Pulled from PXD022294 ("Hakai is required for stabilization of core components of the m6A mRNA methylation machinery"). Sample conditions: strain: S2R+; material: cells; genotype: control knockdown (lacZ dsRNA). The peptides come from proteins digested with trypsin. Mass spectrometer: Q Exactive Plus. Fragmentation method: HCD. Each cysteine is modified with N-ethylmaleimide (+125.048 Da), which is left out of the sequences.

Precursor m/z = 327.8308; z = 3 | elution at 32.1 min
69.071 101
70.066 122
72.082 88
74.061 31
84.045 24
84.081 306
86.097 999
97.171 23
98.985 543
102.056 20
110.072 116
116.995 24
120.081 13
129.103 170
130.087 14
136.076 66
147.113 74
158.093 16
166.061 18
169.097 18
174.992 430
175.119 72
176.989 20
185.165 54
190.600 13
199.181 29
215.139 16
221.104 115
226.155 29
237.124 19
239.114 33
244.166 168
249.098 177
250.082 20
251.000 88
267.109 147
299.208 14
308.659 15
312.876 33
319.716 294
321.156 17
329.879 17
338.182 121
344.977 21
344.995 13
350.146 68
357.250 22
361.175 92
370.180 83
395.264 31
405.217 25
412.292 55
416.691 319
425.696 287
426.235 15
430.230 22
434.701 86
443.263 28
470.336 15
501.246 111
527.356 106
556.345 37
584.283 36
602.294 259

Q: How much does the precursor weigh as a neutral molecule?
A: 980.471 Da, the result of (m/z minus 1.00728) times 3.

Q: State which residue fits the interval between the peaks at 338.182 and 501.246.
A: That is a gap of 163.064, so it matches tyrosine (Y) (residue mass 163.063).

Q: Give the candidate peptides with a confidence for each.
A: IEHTYYR
P(correct): 0.99

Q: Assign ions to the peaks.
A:
- imm(T), 74.061
- imm(E-H2O), 84.045
- imm(L/I), 86.097
- imm(E), 102.056
- imm(H), 110.072
- imm(Y), 136.076
- y1-NH3, 158.093
- y1, 175.119
- b3++, 190.600
- a2, 215.139
- y2-NH3, 321.156
- y2, 338.182
- y5-H2O++, 361.175
- y5++, 370.180
- y6-H2O++, 425.696
- y6++, 434.701
- y3, 501.246
- y4-H2O, 584.283
- y4, 602.294

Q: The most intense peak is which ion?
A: The ion imm(L/I) gives the peak at m/z 86.097; it corresponds to the immonium ion of leucine or isoleucine.

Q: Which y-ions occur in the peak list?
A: y1, y2, y3, y4, y5 and y6.

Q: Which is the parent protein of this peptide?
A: DNA damage-binding protein 1 (pic, Q9XYZ5), residues 1069 to 1075.